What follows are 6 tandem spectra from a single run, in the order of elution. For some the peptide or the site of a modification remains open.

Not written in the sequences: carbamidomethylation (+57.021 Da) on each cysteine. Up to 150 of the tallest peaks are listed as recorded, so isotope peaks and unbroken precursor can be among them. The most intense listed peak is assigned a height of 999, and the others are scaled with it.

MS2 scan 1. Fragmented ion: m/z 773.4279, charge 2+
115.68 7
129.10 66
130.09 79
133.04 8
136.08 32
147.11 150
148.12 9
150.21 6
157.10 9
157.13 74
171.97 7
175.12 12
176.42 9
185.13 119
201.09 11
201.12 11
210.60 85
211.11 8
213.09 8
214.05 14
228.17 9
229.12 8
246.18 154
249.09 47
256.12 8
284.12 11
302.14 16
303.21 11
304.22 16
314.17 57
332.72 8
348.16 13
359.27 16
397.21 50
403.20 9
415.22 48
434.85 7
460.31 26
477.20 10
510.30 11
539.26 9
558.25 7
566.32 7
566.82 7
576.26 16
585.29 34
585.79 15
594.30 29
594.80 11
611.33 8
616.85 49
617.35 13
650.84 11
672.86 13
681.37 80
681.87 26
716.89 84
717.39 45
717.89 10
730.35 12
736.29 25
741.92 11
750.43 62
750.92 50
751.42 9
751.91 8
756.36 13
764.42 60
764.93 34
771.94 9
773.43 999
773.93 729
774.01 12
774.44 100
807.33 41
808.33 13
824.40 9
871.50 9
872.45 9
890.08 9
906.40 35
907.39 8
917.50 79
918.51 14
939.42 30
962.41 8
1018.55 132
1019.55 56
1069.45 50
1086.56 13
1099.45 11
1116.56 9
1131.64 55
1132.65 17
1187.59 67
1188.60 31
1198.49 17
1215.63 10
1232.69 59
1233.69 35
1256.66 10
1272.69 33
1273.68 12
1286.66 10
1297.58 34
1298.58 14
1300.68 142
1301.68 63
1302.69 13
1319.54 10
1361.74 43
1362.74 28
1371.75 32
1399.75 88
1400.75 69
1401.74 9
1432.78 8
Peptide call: IAETLTGS(fo)RETIVK (80%)
Peak assignments:
y1: 147.11
y2: 246.18
y3: 359.27
y4: 460.31
y8: 917.50
y9: 1018.55
y10: 1131.64
y10^2+: 566.32
y11: 1232.69
y11^2+: 616.85
y12: 1361.74
y12^2+: 681.37
y13^2+: 716.89
b2: 185.13
b3: 314.17
b4: 415.22
b11: 1187.59
b11^2+: 594.30
b12: 1300.68
b12^2+: 650.84
b13: 1399.75
y1-H2O: 129.10
y1-NH3: 130.09
y2-H2O: 228.17
b4-H2O: 397.21
b5-H2O: 510.30
b6-H2O: 611.33
b11-H2O^2+: 585.29
a2: 157.13
a12: 1272.69
a13: 1371.75
precursor-H2O^2+: 764.42
precursor^2+: 773.43
int AE: 201.09
int AET-H2O: 284.12
int AET: 302.14
y1 iso1: 148.12
y10^2+ iso1: 566.82
b11-H2O^2+ iso1: 585.79
b11^2+ iso1: 594.80
y11^2+ iso1: 617.35
y12^2+ iso1: 681.87
y13^2+ iso1: 717.39
y13^2+ iso2: 717.89
precursor-H2O^2+ iso1: 764.93
precursor^2+ iso1: 773.93
y8 iso1: 918.51
y9 iso1: 1019.55
y10 iso1: 1132.65
b11 iso1: 1188.60
y11 iso1: 1233.69
b12 iso1: 1301.68
b12 iso2: 1302.69
y12 iso1: 1362.74
b13 iso1: 1400.75
b13 iso2: 1401.74

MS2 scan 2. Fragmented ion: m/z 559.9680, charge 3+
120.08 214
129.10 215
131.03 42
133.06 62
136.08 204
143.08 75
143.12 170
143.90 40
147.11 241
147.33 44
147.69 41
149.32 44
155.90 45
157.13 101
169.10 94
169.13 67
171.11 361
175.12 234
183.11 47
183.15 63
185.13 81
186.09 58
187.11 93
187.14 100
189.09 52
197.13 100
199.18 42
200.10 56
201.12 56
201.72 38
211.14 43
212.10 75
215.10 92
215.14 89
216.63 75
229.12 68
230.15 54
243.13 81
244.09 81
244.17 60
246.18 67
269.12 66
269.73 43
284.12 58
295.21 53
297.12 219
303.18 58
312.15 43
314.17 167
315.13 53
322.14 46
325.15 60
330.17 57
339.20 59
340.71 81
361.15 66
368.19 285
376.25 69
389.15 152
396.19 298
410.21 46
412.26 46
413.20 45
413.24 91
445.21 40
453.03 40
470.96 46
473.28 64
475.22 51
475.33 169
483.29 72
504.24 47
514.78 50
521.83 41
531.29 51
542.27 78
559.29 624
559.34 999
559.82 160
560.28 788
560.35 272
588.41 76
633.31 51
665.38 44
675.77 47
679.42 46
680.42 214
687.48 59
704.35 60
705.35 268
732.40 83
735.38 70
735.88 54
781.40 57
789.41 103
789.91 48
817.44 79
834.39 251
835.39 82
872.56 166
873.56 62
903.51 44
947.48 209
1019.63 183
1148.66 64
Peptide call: VDDQAEFGQVIVTKK as its M+1 isotope (99%)
Calculated mass: 1675.8781 Da; Intensity explained: 16%; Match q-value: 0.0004; Species: Synechocystis sp.
Peak assignments:
y1: 147.11
y3: 376.25
y4: 475.33
y5: 588.41
y6: 687.48
y8: 872.56
y9: 1019.63
y10: 1148.66
y14^2+: 789.41
b2: 215.10
y1-H2O: 129.10
y12-H2O^2+: 665.38
a2: 187.11
imm. F: 120.08
y14^2+ iso1: 789.91
y8 iso1: 873.56

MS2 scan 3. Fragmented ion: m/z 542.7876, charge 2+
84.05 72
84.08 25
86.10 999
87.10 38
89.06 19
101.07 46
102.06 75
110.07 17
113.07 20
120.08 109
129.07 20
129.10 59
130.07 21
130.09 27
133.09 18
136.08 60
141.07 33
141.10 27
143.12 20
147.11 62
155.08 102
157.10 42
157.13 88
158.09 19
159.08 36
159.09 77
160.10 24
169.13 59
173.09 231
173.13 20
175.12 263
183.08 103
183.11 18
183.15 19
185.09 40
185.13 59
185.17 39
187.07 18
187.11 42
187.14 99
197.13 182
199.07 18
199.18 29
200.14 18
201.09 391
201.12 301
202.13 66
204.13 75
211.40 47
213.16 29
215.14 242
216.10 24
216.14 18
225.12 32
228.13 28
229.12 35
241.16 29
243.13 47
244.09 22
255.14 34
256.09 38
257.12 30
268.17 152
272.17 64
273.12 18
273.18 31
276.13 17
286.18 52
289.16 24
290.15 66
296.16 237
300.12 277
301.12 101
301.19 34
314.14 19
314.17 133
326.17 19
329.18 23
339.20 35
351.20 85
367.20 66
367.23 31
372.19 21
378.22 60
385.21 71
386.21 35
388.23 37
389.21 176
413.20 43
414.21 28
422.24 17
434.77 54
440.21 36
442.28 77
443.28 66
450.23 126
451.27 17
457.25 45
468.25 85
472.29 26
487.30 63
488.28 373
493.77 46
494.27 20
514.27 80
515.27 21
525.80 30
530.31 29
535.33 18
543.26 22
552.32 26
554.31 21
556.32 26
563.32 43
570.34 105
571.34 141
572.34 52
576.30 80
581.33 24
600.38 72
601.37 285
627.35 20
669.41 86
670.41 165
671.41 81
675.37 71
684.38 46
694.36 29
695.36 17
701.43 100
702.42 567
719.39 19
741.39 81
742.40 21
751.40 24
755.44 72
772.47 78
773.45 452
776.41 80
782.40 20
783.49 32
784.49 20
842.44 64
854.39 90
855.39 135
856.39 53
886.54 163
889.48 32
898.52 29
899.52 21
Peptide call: ELTGGIYFGK (90%)
Calculated mass: 1083.5601 Da; Intensity explained: 22%; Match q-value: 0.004; Species: Synechocystis sp.
Peak assignments:
y1: 147.11
y2: 204.13
y3: 351.20
y4: 514.27
y5: 627.35
y6: 684.38
y7: 741.39
y8: 842.44
b2: 243.13
y1-H2O: 129.10
y1-NH3: 130.09
y2-NH3: 187.11
b2-H2O: 225.12
b3-H2O: 326.17
b5-H2O: 440.21
a1: 102.06
a2: 215.14
int TGG: 216.10
int GGI: 228.13
int LTGG: 329.18
imm. E-H2O: 84.05
imm. K-NH3: 84.08
imm. L/I: 86.10
imm. F: 120.08
imm. Y: 136.08
imm. L/I iso1: 87.10
a2 iso1: 216.14
y4 iso1: 515.27
y7 iso1: 742.40

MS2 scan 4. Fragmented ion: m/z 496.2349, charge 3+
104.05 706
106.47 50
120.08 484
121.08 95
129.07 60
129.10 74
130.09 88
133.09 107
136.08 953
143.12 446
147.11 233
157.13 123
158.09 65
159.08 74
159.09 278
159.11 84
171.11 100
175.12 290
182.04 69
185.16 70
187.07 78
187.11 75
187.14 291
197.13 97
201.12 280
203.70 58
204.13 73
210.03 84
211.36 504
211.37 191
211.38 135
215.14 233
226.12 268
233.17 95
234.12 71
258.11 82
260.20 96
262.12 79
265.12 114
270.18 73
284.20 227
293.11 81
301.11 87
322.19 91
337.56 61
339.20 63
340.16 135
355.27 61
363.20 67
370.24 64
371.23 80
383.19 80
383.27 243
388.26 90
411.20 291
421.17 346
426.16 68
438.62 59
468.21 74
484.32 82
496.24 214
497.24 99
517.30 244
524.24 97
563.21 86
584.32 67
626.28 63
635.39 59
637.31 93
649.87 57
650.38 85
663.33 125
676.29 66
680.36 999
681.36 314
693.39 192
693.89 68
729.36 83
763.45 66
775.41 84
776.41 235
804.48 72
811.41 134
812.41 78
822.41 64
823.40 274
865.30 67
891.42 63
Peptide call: AN(deam)NFDLMYEQIK (95%)
Calculated mass: 1485.6810 Da; Intensity explained: 40%; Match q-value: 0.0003; Species: Synechocystis sp.
Peak assignments:
y1: 147.11
y2: 260.20
y3: 388.26
y4: 517.30
y5: 680.36
y6: 811.41
b2: 187.07
b3: 301.11
b5: 563.21
b6: 676.29
y1-H2O: 129.10
y1-NH3: 130.09
y3-H2O: 370.24
y3-NH3: 371.23
y5-NH3: 663.33
a2: 159.08
int YEQ: 421.17
imm. M: 104.05
imm. F: 120.08
imm. Y: 136.08
imm. F iso1: 121.08
y5 iso1: 681.36
y6 iso1: 812.41

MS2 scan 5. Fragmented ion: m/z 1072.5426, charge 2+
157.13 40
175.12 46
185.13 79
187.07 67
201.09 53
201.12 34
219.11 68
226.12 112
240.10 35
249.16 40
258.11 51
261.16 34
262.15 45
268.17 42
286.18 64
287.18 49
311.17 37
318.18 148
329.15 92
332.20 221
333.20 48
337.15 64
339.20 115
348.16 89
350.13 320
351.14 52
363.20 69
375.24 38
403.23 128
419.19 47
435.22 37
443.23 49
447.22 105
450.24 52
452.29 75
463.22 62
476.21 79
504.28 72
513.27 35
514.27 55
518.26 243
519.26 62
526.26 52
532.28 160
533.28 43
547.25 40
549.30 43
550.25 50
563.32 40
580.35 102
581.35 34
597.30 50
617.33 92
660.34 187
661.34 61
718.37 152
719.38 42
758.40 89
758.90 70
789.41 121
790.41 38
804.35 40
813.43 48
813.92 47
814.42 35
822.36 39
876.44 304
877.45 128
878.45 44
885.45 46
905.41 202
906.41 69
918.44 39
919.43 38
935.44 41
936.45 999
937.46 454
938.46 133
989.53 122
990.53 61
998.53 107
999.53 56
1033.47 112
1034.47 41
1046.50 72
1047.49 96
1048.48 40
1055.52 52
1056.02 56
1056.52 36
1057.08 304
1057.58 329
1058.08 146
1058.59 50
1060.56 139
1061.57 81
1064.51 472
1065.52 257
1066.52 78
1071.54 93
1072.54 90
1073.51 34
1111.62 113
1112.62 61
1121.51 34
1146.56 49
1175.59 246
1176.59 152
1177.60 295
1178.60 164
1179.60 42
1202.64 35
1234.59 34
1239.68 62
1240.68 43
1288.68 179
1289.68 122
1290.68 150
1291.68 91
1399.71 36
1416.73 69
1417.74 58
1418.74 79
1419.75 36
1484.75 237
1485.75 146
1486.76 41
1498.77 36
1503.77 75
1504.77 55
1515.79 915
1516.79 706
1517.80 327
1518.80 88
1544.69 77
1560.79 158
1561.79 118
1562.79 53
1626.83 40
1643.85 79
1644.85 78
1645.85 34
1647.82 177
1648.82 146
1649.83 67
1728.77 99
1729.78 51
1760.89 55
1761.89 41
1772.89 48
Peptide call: ALFAEQPQLIQPGGN(-nh3)AYTSR (70%)
Peak assignments:
y1: 175.12
y2: 262.15
y3: 363.20
y4: 526.26
y5: 597.30
y9: 905.41
y10: 1033.47
y11: 1146.56
y14: 1484.75
b2: 185.13
b3: 332.20
b4: 403.23
b5: 532.28
b6: 660.34
b8: 885.45
b9: 998.53
b10: 1111.62
b11: 1239.68
b5-H2O: 514.27
a2: 157.13
a4: 375.24
a5: 504.28
precursor^2+: 1072.54
b3 iso1: 333.20
b5 iso1: 533.28
b6 iso1: 661.34
y9 iso1: 906.41
b9 iso1: 999.53
y10 iso1: 1034.47
b10 iso1: 1112.62
b11 iso1: 1240.68
y14 iso1: 1485.75
y14 iso2: 1486.76

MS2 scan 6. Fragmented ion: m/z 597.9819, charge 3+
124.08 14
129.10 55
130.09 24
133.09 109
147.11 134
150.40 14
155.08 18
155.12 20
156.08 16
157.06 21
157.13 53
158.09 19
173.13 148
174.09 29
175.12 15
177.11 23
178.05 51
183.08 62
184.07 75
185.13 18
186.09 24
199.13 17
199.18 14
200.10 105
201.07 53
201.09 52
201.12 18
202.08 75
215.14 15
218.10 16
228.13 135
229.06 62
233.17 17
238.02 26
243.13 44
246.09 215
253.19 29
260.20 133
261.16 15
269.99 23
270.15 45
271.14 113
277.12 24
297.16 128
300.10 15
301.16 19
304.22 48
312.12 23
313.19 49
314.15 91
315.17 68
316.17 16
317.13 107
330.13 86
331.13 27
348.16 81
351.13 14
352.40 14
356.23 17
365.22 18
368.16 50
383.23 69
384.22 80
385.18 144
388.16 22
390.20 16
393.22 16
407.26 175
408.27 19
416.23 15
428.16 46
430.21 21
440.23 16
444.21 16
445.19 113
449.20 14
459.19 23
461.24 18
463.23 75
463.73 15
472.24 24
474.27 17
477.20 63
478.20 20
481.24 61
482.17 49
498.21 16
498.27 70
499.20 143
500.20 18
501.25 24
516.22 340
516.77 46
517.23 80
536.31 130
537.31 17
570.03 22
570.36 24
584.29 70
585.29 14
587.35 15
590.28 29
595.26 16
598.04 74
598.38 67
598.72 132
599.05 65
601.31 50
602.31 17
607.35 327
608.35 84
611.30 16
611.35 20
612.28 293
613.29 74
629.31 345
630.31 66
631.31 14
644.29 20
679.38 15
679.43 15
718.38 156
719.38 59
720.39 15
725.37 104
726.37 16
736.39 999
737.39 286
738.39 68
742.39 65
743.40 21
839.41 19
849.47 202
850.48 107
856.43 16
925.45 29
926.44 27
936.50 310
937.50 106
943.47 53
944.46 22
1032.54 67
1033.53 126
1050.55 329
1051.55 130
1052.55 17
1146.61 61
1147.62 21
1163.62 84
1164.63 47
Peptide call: MNAQAIINSIEAEFLK (98%)
Calculated mass: 1790.9237 Da; Intensity explained: 81%; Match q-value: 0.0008; Species: Synechocystis sp.
Peak assignments:
y1: 147.11
y2: 260.20
y3: 407.26
y4: 536.31
y5: 607.35
y6: 736.39
y7: 849.47
y8: 936.50
y9: 1050.55
y10: 1163.62
b2: 246.09
b3: 317.13
b4: 445.19
b5: 516.22
b6: 629.31
b7: 742.39
b8: 856.43
b9: 943.47
y1-H2O: 129.10
y1-NH3: 130.09
y6-H2O: 718.38
y7-H2O^2+: 416.23
y9-H2O: 1032.54
y9-H2O^2+: 516.77
y10-NH3: 1146.61
b2-NH3: 229.06
b3-NH3: 300.10
b4-NH3: 428.16
b5-H2O: 498.21
b5-NH3: 499.20
b6-H2O: 611.30
b6-NH3: 612.28
b7-NH3: 725.37
b8-NH3: 839.41
b9-H2O: 925.45
b9-NH3: 926.44
a2: 218.10
a6: 601.31
int AI-CO: 157.13
int NA-CO: 158.09
int SI-CO: 173.13
int NS-CO: 174.09
int EA-H2O: 183.08
int NS-H2O: 184.07
int AI: 185.13
int NA: 186.09
int AQ: 200.10
int EA: 201.09
int SI: 201.12
int NS: 202.08
int IE-CO: 215.14
int IN: 228.13
int FL-CO: 233.17
int IE: 243.13
int FL: 261.16
int AQA: 271.14
int EF: 277.12
int INS-H2O: 297.16
int EAE-H2O: 312.12
int QAI: 313.19
int NAQ: 314.15
int INS: 315.17
int EAE: 330.13
int AEF: 348.16
int AQAI: 384.22
int NAQA: 385.18
int EFL: 390.20
int NSIE: 444.21
int AEFL: 461.24
int EAEF: 477.20
int INS iso1: 316.17
int EAE iso1: 331.13
y3 iso1: 408.27
int EAEF iso1: 478.20
b5-NH3 iso1: 500.20
b5 iso1: 517.23
y4 iso1: 537.31
y5 iso1: 608.35
b6-NH3 iso1: 613.29
b6 iso1: 630.31
y6-H2O iso1: 719.38
y6-H2O iso2: 720.39
b7-NH3 iso1: 726.37
y6 iso1: 737.39
y6 iso2: 738.39
b7 iso1: 743.40
y7 iso1: 850.48
y8 iso1: 937.50
b9 iso1: 944.46
y9 iso1: 1051.55
y9 iso2: 1052.55
y10-NH3 iso1: 1147.62

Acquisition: The specimen is from Synechocystis sp. PCC 6803 substr. GT-I. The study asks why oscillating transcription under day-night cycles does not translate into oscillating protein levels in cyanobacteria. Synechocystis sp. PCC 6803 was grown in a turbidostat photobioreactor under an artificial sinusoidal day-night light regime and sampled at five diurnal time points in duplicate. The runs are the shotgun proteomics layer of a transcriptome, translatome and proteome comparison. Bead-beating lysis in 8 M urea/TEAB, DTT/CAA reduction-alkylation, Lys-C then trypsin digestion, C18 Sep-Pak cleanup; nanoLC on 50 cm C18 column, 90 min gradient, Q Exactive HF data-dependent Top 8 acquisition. Sample details: strain: PCC 6803 substrain GT-I; material: cells; medium: BG-11; setting: turbidostat photobioreactor, artificial day-night light regime, 7% CO2. Protease used: trypsin. Instrument and fragmentation method: Q Exactive HF, HCD.